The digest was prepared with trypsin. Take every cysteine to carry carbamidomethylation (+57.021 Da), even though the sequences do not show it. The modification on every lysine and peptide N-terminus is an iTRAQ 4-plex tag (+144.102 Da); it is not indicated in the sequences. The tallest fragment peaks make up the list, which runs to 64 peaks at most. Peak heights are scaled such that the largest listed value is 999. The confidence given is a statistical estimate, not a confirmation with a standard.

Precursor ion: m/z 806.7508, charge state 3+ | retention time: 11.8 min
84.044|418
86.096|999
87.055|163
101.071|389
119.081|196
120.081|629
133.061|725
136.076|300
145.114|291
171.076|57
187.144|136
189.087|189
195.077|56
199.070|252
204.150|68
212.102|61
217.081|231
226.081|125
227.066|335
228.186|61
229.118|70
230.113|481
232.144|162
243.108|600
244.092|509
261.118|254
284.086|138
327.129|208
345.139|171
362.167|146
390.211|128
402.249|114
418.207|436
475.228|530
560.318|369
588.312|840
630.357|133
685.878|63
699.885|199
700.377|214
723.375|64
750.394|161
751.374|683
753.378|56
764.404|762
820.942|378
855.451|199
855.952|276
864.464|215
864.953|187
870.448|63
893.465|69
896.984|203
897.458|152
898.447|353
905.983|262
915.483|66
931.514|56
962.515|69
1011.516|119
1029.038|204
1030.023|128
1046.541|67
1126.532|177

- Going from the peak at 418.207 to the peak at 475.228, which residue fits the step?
  A difference of 57.021 is observed; it matches glycine (G), residue mass 57.021.

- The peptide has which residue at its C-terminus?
  Asparagine, symbol N.

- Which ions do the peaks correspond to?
  133.061 = y1; 261.118 = y2; 362.167 = y3; 232.144 = b1; 418.207 = b3; 475.228 = b4; 588.312 = b5; 751.374 = b6; 898.447 = b7; 1011.516 = b8; 699.885 = b10²⁺; 764.404 = b11²⁺; 820.942 = b12²⁺; 864.464 = b13²⁺; 1029.038 = b16²⁺; 243.108 = y2-H2O; 244.092 = y2-NH3; 345.139 = y3-NH3; 855.451 = b13-H2O²⁺; 855.952 = b13-NH3²⁺; 905.983 = b14-H2O²⁺; 962.515 = b15-H2O²⁺; 204.150 = a1; 390.211 = a3; 560.318 = a5; 870.448 = a7; 171.076 = int ST-H2O; 189.087 = int ST; 199.070 = int DT-H2O; 212.102 = int TQ-H2O; 217.081 = int DT; 229.118 = int ID; 230.113 = int TQ; 402.249 = int KE; 630.357 = int IDKE; 84.044 = immonium E-H2O; 86.096 = immonium L/I; 87.055 = immonium N; 101.071 = immonium Q; 120.081 = immonium F; 136.076 = immonium Y

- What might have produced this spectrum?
  SGEGLYFIDKELSTLDTQN
How sure: confident
Alternatives: -